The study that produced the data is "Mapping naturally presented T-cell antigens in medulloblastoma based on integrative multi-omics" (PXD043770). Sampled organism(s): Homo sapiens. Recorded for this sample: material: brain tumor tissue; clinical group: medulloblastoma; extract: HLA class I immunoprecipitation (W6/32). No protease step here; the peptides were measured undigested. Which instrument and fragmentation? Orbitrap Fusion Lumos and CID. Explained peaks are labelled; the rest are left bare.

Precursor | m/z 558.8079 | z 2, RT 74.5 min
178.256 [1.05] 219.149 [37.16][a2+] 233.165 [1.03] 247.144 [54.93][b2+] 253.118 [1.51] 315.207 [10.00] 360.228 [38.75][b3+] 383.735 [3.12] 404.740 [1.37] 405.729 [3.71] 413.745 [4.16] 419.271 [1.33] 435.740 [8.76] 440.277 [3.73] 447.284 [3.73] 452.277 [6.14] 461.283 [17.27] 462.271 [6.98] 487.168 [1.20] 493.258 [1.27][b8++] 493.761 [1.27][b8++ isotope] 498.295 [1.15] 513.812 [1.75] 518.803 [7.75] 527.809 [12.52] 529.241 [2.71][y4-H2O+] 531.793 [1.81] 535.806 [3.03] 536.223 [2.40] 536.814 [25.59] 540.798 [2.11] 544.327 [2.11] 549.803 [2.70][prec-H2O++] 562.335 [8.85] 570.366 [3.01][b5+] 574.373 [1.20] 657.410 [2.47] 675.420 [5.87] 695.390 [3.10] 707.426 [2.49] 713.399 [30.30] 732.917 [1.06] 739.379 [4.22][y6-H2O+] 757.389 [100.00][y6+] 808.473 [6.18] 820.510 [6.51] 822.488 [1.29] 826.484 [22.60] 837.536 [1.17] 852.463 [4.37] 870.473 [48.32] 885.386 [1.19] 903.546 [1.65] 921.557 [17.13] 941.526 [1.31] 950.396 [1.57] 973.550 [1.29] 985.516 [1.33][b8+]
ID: VFLPLYHDL
Match confidence: 0.99
PTMs: none
Formula: C56H81N11O13
Matched intensity: 45%
Protein match: Protein FAM161A (FAM161A, Q3B820)
Position in protein: 291-299
Species: Homo sapiens
Stretches of unproven order: V1-F2, P4-L5, Y6-D8